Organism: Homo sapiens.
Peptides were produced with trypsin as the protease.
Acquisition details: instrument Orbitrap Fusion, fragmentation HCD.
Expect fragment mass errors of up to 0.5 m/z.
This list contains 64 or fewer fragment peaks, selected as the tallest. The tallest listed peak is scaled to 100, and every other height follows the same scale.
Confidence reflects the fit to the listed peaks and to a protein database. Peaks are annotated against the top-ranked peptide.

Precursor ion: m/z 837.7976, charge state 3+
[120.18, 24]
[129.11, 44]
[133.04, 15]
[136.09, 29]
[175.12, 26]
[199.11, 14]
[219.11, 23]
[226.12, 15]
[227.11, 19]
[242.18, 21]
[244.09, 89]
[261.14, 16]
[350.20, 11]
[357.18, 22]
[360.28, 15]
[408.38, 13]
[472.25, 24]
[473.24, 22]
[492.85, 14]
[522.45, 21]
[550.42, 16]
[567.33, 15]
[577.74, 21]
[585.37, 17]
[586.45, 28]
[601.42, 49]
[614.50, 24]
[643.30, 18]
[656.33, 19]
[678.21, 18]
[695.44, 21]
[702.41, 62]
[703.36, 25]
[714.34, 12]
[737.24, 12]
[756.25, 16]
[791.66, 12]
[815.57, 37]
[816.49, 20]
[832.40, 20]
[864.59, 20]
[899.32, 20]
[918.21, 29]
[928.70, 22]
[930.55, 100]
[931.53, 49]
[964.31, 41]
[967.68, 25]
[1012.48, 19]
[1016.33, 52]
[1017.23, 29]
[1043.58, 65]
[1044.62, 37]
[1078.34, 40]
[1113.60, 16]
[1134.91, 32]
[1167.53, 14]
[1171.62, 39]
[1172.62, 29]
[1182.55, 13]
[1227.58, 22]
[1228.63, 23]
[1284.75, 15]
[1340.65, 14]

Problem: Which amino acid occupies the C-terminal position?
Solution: R, that is, arginine.

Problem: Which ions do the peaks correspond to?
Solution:
y1 175.12
y3 360.28
y6 601.42
y7 702.41
y8 815.57
y8²⁺ 408.38
y9 930.55
y10 1043.58
y10²⁺ 522.45
y11 1171.62
y11²⁺ 586.45
y12 1284.75
y16²⁺ 864.59
y17²⁺ 928.70
y18²⁺ 964.31
y20²⁺ 1078.34
y21²⁺ 1134.91
b2 244.09
b3 357.18
b4 472.25
b5 585.37
b6 656.33
b8 899.32
b9 1012.48
b10²⁺ 550.42
b11 1227.58
b11²⁺ 614.50
b12 1340.65
b14²⁺ 791.66
b2-H2O 226.12
b2-NH3 227.11
b5-H2O 567.33
y18³⁺ or y12²⁺ 643.30
y7 M+1 703.36
y8 M+1 816.49
y9 M+1 931.53
y10 M+1 1044.62
y11 M+1 1172.62

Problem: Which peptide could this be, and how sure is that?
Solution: DQLDIAKDISQLQIDLTGALGKR
Estimated confidence: 99%

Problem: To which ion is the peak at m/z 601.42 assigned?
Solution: At m/z 601.42: y6, corresponding to the last 6 residues (GALGKR), charge 1+.

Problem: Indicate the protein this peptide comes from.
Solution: Tetratricopeptide repeat protein 27 (TTC27, Q6P3X3), residues 252 to 274.